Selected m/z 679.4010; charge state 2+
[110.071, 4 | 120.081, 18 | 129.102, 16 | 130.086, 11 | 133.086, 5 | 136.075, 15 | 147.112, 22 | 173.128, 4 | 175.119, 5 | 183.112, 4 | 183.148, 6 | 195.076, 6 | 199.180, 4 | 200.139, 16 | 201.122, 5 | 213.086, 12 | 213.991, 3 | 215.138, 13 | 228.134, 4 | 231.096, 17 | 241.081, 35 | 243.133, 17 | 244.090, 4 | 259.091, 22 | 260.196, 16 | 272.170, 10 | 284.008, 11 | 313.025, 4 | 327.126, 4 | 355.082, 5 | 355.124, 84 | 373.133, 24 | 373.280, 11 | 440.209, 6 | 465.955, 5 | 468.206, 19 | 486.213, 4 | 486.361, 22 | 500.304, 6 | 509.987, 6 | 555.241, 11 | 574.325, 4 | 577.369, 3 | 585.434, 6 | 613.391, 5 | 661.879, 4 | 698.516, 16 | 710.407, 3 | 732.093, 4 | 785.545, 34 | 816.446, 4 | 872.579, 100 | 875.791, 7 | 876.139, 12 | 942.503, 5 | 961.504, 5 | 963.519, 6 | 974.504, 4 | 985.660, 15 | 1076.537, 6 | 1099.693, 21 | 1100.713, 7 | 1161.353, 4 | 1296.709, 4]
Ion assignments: y1 +K 147.11, y2 +L 260.20, y3 +L 373.28, y4 +L 486.36, y5 +V 585.43, y6 +L 698.52, y7 +S 785.55, y8 +S 872.58, y9 +L 985.66, y10 +N 1099.69, b2 +EE 259.09, b3 +N 373.13, b4 +L 486.21, y1-H2O 129.10, y1-NH3 130.09, b2-H2O 241.08, b3-H2O 355.12, b4-H2O 468.21, b5-H2O 555.24, a2 231.10, internal LS-CO 173.13, internal LS-H2O 183.11, internal NL-CO 200.14, internal LS 201.12, internal NL 228.13, internal EN 244.09
Proposed peptide: EENLSSLVLLLK
Match probability: 99%
Mods: none
Formula: C61H108N14O20
Explained intensity: 68%
Source protein: ATP-dependent RNA helicase homolog DQX1 (DQX1, Q8TE96)
Protein positions: 407-418
Taxon: Homo sapiens

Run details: Sample organism: Homo sapiens. Fragmentation method: HCD.